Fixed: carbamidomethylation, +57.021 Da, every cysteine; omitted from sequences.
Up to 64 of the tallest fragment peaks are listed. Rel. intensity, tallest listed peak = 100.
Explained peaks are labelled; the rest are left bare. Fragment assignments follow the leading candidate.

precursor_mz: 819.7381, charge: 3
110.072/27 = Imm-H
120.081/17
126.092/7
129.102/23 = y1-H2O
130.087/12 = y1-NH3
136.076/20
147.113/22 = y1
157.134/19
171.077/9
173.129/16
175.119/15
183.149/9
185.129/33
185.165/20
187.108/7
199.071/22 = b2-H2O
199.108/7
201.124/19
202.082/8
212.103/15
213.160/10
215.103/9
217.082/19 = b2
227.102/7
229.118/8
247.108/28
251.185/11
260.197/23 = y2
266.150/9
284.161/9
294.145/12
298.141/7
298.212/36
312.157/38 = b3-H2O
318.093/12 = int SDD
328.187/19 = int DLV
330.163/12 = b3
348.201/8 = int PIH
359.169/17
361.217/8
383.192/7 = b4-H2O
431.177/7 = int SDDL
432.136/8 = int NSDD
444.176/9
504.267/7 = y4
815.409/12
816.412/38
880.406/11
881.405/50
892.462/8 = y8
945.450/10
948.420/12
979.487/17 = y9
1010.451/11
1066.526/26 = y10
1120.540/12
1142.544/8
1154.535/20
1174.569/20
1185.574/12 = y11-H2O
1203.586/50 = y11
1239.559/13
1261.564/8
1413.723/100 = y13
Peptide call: ESIANSDDLVPIHSSSTSIEDLK [0.90]
Modified residues: none
Mass error: +0.3 ppm
Share of listed intensity explained: 43%
Bonds covered: 10 of 22
Residues the ladder does not order: E1-S2, A4-V10, P11-I12, S16-I19, E20-D21

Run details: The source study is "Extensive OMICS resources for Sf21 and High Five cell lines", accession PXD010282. Organisms in this study: Spodoptera frugiperda and Trichoplusia ni. Recorded for this sample: strain: Sf21; material: cells; extract: tryptic peptides, high pH reversed-phase prefractionated; method: MaxQuant Andromeda peak list, HCD FTMS. Cleaved with trypsin. Peaks come from MaxQuant's processed lists, in which most multiply charged fragments are given as 1+.